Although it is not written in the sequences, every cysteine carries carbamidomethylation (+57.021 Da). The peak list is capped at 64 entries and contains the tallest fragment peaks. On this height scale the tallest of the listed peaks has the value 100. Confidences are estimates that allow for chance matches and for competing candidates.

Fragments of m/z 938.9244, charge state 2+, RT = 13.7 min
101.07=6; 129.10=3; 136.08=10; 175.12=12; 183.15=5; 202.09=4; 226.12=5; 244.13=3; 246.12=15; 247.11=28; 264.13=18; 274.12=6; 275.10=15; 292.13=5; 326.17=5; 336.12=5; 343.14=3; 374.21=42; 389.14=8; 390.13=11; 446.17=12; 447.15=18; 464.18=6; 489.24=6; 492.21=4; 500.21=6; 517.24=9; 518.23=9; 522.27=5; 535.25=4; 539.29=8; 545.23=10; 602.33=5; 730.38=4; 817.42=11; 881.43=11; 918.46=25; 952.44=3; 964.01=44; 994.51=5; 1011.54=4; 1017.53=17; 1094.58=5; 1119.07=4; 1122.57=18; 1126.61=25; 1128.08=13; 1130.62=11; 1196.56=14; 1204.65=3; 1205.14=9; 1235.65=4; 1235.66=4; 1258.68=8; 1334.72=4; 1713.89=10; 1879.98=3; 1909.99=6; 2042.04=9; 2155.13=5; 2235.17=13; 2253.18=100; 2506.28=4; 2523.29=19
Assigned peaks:
y1-H2O	129.10
Imm-Y	136.08
b2-H2O	247.11
y9	952.44
y11	1196.56
Peptide: YTDGMLPFSSGTWGTEK (60%)
Precursor neutral mass: 1875.834 Da

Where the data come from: Cleavage enzyme: trypsin. Acquisition instrument: Orbitrap Fusion Lumos.